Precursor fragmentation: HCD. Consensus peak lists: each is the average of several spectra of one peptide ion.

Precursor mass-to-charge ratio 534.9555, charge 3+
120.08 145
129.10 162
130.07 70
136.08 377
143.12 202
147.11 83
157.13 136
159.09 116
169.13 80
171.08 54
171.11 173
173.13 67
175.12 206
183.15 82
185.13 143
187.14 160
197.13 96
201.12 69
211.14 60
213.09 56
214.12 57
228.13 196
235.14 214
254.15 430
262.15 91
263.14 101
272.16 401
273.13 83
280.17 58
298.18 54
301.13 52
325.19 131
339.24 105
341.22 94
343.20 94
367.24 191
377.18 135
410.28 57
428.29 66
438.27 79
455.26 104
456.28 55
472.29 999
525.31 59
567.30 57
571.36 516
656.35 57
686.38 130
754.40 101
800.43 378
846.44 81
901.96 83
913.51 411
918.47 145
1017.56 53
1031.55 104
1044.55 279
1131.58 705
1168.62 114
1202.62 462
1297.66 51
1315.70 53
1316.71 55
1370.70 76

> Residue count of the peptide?
Length: 15 residues.

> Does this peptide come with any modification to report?
Yes, it bears oxidation on M7.

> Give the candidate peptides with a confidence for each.
GLTLASM[Oxidation]LNDVPISR
How sure: near certain

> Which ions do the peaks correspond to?
* 472.29 = y(4)
* 1131.58 = b(11)
* 571.36 = y(5)
* 254.15 = b(3)-H2O
* 913.51 = y(8)
* 272.16 = b(3)
* 800.43 = y(7)
* 175.12 = y(1)
* 143.12 = a(2)
* 228.13 = y(4)-NH3^2
* 367.24 = b(4)-H2O
* 171.11 = b(2)
* 185.13 = internal LA
* 157.13 = internal LA-CO
* 686.38 = y(6)
* 455.26 = y(4)-NH3
* 197.13 = internal VP
* 262.15 = y(2)
* 183.15 = internal PI-CO
* 169.13 = internal VP-CO
* 438.27 = b(5)-H2O
* 201.12 = internal IS
* 173.13 = internal IS-CO
* 428.29 = a(5)
* 211.14 = internal PI
* 525.31 = b(6)-H2O
* 280.17 = internal PIS-H2O
* 456.28 = b(5)
* 298.18 = internal PIS

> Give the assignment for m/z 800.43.
m/z 800.43 is identified as y(7), representing the last 7 residues (NDVPISR), charge 1+.